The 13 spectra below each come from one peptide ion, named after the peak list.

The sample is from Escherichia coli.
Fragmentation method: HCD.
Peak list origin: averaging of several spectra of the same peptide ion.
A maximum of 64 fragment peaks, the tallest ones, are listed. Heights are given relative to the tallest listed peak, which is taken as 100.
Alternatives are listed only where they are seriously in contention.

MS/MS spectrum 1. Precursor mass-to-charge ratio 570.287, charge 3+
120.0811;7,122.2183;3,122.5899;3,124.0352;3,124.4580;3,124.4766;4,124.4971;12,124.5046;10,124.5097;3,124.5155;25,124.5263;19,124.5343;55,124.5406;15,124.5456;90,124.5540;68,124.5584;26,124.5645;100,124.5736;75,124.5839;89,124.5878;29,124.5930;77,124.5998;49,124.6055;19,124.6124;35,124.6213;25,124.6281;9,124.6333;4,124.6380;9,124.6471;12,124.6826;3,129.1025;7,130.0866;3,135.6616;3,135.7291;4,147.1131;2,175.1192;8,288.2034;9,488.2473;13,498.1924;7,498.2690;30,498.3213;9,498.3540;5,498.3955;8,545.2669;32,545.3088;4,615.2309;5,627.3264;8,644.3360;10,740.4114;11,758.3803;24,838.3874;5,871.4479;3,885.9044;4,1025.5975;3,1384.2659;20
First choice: KS(ph)MIGQLLNVGPSER - fairly high, 90%
Mods: phosphorylation on S2
Intensity explained: 10%
Protein: Dihydropteroate synthase (folP, P0AC13)
Annotated peaks:
175.12: y1
488.25: y4
545.27: y5
627.33: b6-H3PO4
644.34: y6
740.41: b7-H3PO4
758.38: y7
838.39: b7

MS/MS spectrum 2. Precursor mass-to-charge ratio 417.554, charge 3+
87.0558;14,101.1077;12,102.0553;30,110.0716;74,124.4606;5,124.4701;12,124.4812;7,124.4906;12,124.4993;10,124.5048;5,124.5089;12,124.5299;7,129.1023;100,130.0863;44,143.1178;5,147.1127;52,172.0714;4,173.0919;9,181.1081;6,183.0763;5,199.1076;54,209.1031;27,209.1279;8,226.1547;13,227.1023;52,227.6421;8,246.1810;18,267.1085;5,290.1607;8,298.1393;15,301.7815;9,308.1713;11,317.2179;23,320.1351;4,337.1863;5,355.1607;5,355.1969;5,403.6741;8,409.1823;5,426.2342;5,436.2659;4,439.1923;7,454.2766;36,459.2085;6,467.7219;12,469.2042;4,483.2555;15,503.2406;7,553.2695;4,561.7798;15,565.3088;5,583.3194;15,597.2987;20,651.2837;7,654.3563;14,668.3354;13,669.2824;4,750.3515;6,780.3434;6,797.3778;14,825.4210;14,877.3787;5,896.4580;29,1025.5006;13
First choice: KPEAGNAEHAVK - high, 99%
Mods: none
Intensity explained: 84%
Protein: Phosphoglucomutase (pgm, P36938)
Annotated peaks:
87.06: N immonium
101.11: a1
102.06: E immonium
110.07: H immonium
129.10: y1-H2O
130.09: y1-NH3
147.11: y1
172.07: int GN
181.11: int HA-CO
199.11: int PE-CO
209.10: int HA
209.13: b2-NH3
226.15: b2
227.10: int PE
227.64: y4^2
246.18: y2
267.11: int EH
298.14: int PEA
308.17: int HAV
317.22: y3
337.19: b3-H2O
355.16: int PEAG
355.20: b3
409.18: int AEHA
426.23: b4
436.27: y4-H2O
454.28: y4
459.21: b9-NH3^2
467.72: b9^2
469.20: int PEAGN
483.26: b5
503.24: b10^2
553.27: y11-NH3^2
561.78: y11^2
565.31: y5-H2O
583.32: y5
597.30: b6
654.36: y6
668.34: b7
797.38: b8
825.42: y8
896.46: y9
1025.50: y10

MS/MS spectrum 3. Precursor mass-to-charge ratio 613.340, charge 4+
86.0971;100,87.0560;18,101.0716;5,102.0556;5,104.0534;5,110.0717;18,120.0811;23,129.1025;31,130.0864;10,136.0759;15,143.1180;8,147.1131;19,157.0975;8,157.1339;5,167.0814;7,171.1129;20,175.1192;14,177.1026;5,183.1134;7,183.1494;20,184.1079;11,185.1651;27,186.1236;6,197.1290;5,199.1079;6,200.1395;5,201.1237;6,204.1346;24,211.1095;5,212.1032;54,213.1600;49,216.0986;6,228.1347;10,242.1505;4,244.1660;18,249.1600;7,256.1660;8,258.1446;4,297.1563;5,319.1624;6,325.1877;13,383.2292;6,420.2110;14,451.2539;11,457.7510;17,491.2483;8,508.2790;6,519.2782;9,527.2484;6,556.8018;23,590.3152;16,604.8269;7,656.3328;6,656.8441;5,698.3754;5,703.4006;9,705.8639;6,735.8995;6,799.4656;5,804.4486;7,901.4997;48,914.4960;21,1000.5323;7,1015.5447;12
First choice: KPDDLLITLESIPVSQLPATGN(deam)K - fairly high, 90%
Mods: deamidation on N22
Intensity explained: 28%
Annotated peaks:
86.10: L/I immonium
101.07: Q immonium
102.06: E immonium
129.10: y1-H2O
130.09: y1-NH3
147.11: y1
319.16: y3
383.23: int LPAT
420.21: y4
491.25: y5
508.28: y10^2
556.80: y11^2
604.83: b11-NH3^2
1015.54: y10

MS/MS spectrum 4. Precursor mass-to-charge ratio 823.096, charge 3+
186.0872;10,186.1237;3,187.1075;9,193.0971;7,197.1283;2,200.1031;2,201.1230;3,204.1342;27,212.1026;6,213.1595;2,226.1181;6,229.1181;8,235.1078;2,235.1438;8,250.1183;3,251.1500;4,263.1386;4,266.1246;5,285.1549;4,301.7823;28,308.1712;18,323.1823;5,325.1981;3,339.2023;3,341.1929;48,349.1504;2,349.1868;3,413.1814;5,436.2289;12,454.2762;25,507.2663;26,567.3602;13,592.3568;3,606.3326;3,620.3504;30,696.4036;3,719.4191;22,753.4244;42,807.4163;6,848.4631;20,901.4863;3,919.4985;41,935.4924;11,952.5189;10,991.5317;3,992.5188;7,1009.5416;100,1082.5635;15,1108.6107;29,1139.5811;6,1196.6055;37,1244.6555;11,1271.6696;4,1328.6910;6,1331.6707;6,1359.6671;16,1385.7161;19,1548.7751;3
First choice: LGHQAIVEAYGGYVGQAGEILHGK - high, 99%
Mods: none
Intensity explained: 89%
Protein: Bifunctional protein TrpGD (trpGD, P00904)
Annotated peaks:
186.09: int GQ
186.12: y2-H2O
187.11: y2-NH3
200.10: int QA
201.12: int VE-CO
204.13: y2
213.16: int IV
229.12: int VE
235.11: int AY
235.14: int YV-CO
251.15: int LH
263.14: int YV
266.12: int HQ
285.15: int VGQ
308.17: b3
323.18: y3-H2O
341.19: y3
349.15: int AYGG
436.23: b4
454.28: y4
507.27: b5
567.36: y5
592.36: a6
620.35: b6
696.40: y6
719.42: b7
753.42: y7
848.46: b8
901.49: b9-H2O
919.50: b9
935.49: y9-NH3
952.52: y9
991.53: y10-H2O
992.52: y10-NH3
1009.54: y10
1082.56: b10
1108.61: y11
1139.58: b11
1196.61: b12
1271.67: y12
1328.69: y13
1331.67: a13
1359.67: b13
1385.72: y14
1548.78: y15

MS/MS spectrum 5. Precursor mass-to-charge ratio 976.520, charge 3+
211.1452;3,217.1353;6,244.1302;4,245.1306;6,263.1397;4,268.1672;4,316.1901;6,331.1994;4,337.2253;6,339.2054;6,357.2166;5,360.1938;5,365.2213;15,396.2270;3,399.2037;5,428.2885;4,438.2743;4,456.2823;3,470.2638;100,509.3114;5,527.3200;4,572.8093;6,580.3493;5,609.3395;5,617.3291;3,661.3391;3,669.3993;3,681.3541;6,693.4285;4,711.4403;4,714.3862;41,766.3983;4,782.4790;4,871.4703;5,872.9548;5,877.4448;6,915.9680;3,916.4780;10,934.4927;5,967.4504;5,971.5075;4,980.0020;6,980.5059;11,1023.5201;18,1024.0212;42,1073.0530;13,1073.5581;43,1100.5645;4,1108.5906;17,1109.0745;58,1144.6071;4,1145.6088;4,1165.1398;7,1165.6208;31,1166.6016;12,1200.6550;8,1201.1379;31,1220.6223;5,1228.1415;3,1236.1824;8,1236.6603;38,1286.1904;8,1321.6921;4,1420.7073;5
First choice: LATAVAALAVSQSN(deam)VGITDRPQLAAMMAR - fairly high, 85% or something unlisted - very low, 15%
Mods: deamidation on N14
Intensity explained: 51%
Protein: 1-phosphofructokinase (fruK, P0AEW9)
Annotated peaks:
244.13: int ATA
268.17: b3-H2O
339.21: b4-H2O
357.22: b4
428.29: a5
438.27: b5-H2O
456.28: b5
509.31: b6-H2O
527.32: b6
572.81: y10^2
580.35: b7-H2O
693.43: b8-H2O
711.44: b8
782.48: b9
872.95: y16^2
916.48: y17^2
971.51: y9-NH3
980.51: y18^2
1024.02: y19^2
1073.56: y20^2
1100.56: y21-NH3^2
1109.07: y21^2
1144.61: y10
1145.61: y10 isotope
1165.62: y22^2
1201.14: y23^2
1228.14: y24-NH3^2
1236.66: y24^2
1286.19: y25^2
1321.69: y26^2

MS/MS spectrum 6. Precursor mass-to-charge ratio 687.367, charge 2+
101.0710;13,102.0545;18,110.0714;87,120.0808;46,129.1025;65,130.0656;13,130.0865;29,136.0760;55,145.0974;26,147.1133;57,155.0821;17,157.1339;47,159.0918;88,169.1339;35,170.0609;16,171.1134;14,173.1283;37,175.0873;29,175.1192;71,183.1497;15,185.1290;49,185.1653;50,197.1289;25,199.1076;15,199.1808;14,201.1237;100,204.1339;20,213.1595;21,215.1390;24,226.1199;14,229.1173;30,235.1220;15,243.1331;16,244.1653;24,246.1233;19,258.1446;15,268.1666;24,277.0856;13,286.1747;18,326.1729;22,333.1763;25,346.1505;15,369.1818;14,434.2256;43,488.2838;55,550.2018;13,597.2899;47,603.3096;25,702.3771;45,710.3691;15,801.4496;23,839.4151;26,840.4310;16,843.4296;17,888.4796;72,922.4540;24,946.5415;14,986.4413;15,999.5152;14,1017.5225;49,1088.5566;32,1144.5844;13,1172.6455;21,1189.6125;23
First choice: LATAESVVDAIER - high, 99%
Mods: none
Intensity explained: 29%
Protein: Formate-dependent phosphoribosylglycinamide formyltransferase (purT, P33221)
Annotated peaks:
102.05: E immonium
157.13: a2
175.12: y1
185.13: b2
268.17: b3-H2O
286.17: b3
488.28: y4
603.31: y5
702.38: y6
801.45: y7
888.48: y8
999.52: y9-H2O
1017.52: y9
1088.56: y10
1189.61: y11

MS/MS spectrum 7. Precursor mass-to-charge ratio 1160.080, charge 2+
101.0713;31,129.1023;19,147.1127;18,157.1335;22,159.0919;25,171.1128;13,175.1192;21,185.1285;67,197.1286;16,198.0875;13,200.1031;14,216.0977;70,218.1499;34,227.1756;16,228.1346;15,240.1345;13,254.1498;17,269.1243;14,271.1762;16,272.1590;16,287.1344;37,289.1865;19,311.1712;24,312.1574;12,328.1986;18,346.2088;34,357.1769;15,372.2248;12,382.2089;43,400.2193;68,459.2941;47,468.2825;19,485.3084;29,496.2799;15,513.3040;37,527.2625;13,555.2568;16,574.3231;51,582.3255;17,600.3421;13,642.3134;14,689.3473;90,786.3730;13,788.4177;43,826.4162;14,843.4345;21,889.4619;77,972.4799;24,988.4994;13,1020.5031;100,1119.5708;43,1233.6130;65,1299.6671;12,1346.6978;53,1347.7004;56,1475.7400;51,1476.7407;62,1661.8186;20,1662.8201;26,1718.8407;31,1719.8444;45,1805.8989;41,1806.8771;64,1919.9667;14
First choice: LASQLSGWELN(deam)VMTVDDLQAK - high, 99%
Mods: deamidation on N11
Intensity explained: 74%
Protein: Transcription termination/antitermination protein NusA (nusA, P0AFF6)
Annotated peaks:
101.07: Q immonium
129.10: y1-H2O
147.11: y1
157.13: a2
159.09: W immonium
185.13: b2
198.09: int SQ-H2O
200.10: int QA
216.10: int SQ
218.15: y2
254.15: b3-H2O
269.12: int ASQ-H2O
272.16: b3
287.13: int ASQ
328.20: y3-H2O
346.21: y3
357.18: int DLQ
372.22: a4
382.21: b4-H2O
400.22: b4
459.29: y4
485.31: a5
496.28: b5-NH3
513.30: b5
574.32: y5
582.33: b6-H2O
600.34: b6
689.35: y6
788.42: y7
826.42: b8-NH3
843.43: b8
889.46: y8
972.48: b9
1020.50: y9
1119.57: y10
1299.67: b12
1347.70: y12
1476.74: y13
1662.82: y14
1719.84: y15
1806.88: y16
1919.97: y17

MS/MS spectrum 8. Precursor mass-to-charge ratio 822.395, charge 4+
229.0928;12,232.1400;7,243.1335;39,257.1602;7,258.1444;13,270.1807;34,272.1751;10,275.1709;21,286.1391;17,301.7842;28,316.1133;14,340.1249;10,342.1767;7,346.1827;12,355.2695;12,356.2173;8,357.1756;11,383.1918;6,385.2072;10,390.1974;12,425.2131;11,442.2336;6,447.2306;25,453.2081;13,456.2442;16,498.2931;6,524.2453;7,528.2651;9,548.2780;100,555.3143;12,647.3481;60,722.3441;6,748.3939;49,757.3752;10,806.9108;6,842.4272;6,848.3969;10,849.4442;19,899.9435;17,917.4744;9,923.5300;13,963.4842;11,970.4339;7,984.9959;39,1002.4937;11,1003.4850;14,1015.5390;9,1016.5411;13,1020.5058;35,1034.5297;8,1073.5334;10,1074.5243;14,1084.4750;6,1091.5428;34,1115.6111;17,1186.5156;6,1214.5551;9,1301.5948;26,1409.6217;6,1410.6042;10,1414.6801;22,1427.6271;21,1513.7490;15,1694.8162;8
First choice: LELGPDSEENTGGQWIQNGGIAGNTTVTTNGR - fairly high, 90%
Mods: none
Intensity explained: 50%
Annotated peaks:
229.09: int NGG
232.14: y2
243.13: b2
342.18: int NGGI
346.18: y3
356.22: b3
383.19: int LGPD
447.23: y4
548.28: y5
647.35: y6
748.39: y7
849.44: y8
963.48: y9
970.43: b9
1002.49: y10-H2O
1003.49: y10-NH3
1020.51: y10
1073.53: y11-H2O
1074.52: y11-NH3
1084.48: b10
1091.54: y11
1409.62: b14-H2O
1410.60: b14-NH3
1427.63: b14

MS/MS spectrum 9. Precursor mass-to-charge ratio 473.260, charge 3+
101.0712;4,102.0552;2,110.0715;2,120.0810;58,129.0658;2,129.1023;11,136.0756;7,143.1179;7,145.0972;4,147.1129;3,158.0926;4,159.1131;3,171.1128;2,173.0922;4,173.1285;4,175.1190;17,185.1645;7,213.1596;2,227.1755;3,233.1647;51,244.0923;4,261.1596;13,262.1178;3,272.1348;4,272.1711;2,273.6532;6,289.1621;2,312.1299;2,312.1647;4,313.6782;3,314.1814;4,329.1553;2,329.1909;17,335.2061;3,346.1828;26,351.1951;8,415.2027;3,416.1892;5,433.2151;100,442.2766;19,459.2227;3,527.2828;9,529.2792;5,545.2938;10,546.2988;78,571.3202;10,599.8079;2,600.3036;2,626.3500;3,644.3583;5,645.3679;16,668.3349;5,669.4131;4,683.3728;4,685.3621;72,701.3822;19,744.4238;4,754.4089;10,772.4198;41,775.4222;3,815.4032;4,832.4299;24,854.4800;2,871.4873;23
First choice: KSDLTVGAVLSGN(deam)R - fairly high, 90%
Mods: deamidation on N13
Intensity explained: 22%
Protein: Aconitate hydratase A (acnA, P25516)
Annotated peaks:
158.09: y1-NH3
175.12: y1
272.13: y2-H2O
313.68: b6-H2O^2
329.16: y3-H2O
351.20: b7^2
416.19: y4-H2O
527.28: b5-H2O
545.29: b5
626.35: b6-H2O
644.36: b6
683.37: b7-H2O
701.38: b7
744.42: a8
754.41: b8-H2O
772.42: b8
871.49: b9

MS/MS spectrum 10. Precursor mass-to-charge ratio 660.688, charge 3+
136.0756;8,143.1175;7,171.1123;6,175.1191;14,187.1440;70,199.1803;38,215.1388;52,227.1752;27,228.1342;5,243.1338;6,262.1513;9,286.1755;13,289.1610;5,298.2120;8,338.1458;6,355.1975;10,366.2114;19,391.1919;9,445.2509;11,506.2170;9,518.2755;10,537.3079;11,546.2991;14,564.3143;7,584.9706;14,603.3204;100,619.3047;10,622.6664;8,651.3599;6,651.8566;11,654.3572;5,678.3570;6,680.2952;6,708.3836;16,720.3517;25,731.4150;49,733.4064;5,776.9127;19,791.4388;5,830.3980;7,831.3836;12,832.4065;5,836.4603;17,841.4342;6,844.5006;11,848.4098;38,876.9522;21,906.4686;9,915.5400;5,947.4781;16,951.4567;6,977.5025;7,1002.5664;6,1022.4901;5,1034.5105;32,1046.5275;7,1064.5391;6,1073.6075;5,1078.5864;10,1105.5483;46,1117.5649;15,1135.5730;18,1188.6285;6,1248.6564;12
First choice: LLAEHN(deam)LDASAIKGTGVGGR - high, 99%
Mods: deamidation on N6
Intensity explained: 35%
Protein: Dihydrolipoyllysine-residue succinyltransferase component of 2-oxoglutarate dehydrogenase complex (sucB, P0AFG6)
Annotated peaks:
175.12: y1
199.18: a2
227.18: b2
289.16: y3
298.21: b3
338.15: int AEH
366.21: y8^2
445.25: y5
537.31: y12^2
546.30: y6
564.31: b5
603.32: y7
651.36: y14^2
731.42: y8
844.50: y9
915.54: y10
1002.57: y11
1073.61: y12
1188.63: y13

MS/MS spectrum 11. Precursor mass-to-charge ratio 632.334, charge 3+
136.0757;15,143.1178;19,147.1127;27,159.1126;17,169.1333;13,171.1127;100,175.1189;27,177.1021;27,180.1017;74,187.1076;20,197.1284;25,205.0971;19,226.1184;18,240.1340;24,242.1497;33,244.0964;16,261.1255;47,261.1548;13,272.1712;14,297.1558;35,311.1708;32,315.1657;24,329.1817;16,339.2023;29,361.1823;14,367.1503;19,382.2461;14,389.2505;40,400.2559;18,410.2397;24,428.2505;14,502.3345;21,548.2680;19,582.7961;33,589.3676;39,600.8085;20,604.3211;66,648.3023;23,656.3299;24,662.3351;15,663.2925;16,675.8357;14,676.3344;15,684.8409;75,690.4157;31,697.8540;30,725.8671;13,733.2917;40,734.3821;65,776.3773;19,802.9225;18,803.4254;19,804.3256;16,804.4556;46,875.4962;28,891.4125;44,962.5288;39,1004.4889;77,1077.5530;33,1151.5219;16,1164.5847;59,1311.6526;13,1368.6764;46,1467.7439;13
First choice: LGASVVGFSDSANTSLGKKG - high, 99%
Mods: none
Intensity explained: 53%
Protein: Aspartate carbamoyltransferase catalytic subunit (pyrB, P0A786)
Annotated peaks:
143.12: a2
171.11: b2
177.10: int GF-CO
187.11: y2-NH3
205.10: int GF
242.15: b3
311.17: b4-H2O
315.17: int GASV
329.18: b4
389.25: y4
400.26: a5
410.24: b5-H2O
428.25: b5
502.33: y5
582.80: y12^2
589.37: y6
656.33: y13^2
675.84: y14-H2O^2
676.33: y14-NH3^2
684.84: y14^2
690.42: y7
725.87: y15-NH3^2
734.38: y15^2
804.46: y8
875.50: y9
962.53: y10
1077.55: y11
1164.58: y12
1311.65: y13
1368.68: y14
1467.74: y15

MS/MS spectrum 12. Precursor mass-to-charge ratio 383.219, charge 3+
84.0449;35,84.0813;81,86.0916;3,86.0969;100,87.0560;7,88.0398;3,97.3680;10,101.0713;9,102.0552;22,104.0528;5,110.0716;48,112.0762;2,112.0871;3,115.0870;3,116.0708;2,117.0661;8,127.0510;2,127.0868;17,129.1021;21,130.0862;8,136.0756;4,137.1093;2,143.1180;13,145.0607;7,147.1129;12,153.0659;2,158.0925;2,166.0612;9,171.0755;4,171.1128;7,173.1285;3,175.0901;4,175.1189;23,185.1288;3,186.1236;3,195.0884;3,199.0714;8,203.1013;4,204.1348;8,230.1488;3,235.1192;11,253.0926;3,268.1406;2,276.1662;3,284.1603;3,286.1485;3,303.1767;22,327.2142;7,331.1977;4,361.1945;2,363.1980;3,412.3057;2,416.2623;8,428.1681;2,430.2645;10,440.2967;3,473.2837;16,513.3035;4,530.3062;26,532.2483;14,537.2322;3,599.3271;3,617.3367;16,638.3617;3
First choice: KTTVTSGGLQR - high, 99%
Mods: none
Intensity explained: 53%
Protein: Antigen 43 (flu, P39180)
Annotated peaks:
84.04: Q-NH3 immonium
84.08: K-NH3 immonium
86.10: L/I immonium
101.07: Q immonium
112.09: R-NH3 immonium
158.09: y1-NH3
175.12: y1
230.15: b2
286.15: y2-NH3
303.18: y2
331.20: b3
416.26: y3
430.26: b4
473.28: y4
513.30: b5-H2O
530.31: y5
599.33: y6-H2O
617.34: y6

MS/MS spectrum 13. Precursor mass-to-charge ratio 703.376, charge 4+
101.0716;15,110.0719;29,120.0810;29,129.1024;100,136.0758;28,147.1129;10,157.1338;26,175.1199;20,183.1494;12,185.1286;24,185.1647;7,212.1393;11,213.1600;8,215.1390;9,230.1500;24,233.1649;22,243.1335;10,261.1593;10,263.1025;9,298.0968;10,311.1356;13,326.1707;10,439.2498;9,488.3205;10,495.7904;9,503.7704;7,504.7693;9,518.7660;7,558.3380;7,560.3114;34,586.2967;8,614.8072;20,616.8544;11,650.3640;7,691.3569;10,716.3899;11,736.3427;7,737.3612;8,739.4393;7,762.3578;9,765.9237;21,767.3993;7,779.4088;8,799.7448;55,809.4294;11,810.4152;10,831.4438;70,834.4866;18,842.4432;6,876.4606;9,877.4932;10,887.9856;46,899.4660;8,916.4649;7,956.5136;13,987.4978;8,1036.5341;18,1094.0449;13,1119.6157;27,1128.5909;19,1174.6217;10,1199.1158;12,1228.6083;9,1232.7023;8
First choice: LATKPLDC(cam)HLMVTRPQDYIAQLAR - high, 99%
Mods: carbamidomethylation on C8
Intensity explained: 52%
Protein: D-allulose-6-phosphate 3-epimerase (alsE, P32719)
Annotated peaks:
101.07: Q immonium
110.07: H immonium
136.08: Y immonium
157.13: a2
175.12: y1
185.13: b2
212.14: int TK-H2O
230.15: int TK
298.10: int C(cam)H
326.17: int PLD
518.77: b9^2
558.34: y5
691.36: y17^3
716.39: y12^2
736.34: int PLDC(cam)HL
739.44: b7
765.92: y13^2
767.40: y19^3
799.74: y20^3
831.44: y14^2
834.49: y7
842.44: y21^3
887.99: y15^2
899.47: b8
956.51: y16^2
1036.53: b9
1094.04: y18^2
1174.62: y10
1199.12: y20^2